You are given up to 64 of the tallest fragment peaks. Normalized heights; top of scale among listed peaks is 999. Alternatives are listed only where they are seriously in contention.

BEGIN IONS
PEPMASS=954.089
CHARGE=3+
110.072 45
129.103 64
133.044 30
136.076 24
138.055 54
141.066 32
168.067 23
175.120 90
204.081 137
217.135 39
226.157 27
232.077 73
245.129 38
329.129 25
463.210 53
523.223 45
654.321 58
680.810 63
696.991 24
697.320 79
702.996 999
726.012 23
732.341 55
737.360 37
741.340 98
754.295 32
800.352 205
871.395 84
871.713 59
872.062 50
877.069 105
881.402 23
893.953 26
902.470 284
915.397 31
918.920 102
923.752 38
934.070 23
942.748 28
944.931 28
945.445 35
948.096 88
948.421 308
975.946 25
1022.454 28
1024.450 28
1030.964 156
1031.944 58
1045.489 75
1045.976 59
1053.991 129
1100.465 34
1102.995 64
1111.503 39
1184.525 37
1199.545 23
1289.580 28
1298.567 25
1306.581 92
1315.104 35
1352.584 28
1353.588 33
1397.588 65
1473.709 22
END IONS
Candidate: C[+57.0215]APFYN[+0.9840]NRPWRPAEGQDAHEC[+57.0215]QR
How sure: 0.90
Mods: carbamidomethylation on C1, deamidation on N6 and carbamidomethylation on C21
Formula: C121H174N40O38S2
Monoisotopic mass: 2859.2354 Da
Bond coverage: 10 of 22
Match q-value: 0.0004
Protein match: Laminin subunit beta-3 (LAMB3, Q13751)
Position in protein: 293-315
Taxon: Homo sapiens
Marked peaks: immonium H = 110.072, a1 = 133.044, immonium Y = 136.076, y1 = 175.120, a2 = 204.081, internal PF-CO = 217.135, b2 = 232.077, internal PF = 245.129, b3 = 329.129, y3 = 463.210, internal PFYN[+0.9840] = 523.223, b11++ = 732.341, b6 = 754.295, y6 = 800.352, y21+++ = 877.069, y15++ = 918.920, parent-H2O+++ = 948.096, parent-NH3+++ = 948.421, b17-NH3++ = 1022.454, b8 = 1024.450, b17++ = 1030.964, y17-NH3++ = 1045.489, y17++ = 1053.991, y9 = 1100.465, y18-NH3++ = 1102.995, y18++ = 1111.503, y19-NH3++ = 1184.525, b20++ = 1199.545, b10-H2O = 1289.580, y21-NH3++ = 1306.581, y21++ = 1315.104, y12 = 1397.588

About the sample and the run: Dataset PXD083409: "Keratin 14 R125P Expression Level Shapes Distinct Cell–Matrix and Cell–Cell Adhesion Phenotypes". Organism(s): Homo sapiens. Sample details: material: integrin adhesion complexes from keratinocytes; time: 72 h culture; extract: DTBP-crosslinked integrin adhesion complex isolation, in-gel trypsin digestion. Enzymatic digestion was performed using trypsin. Measurements were performed with Q Exactive HF as the instrument.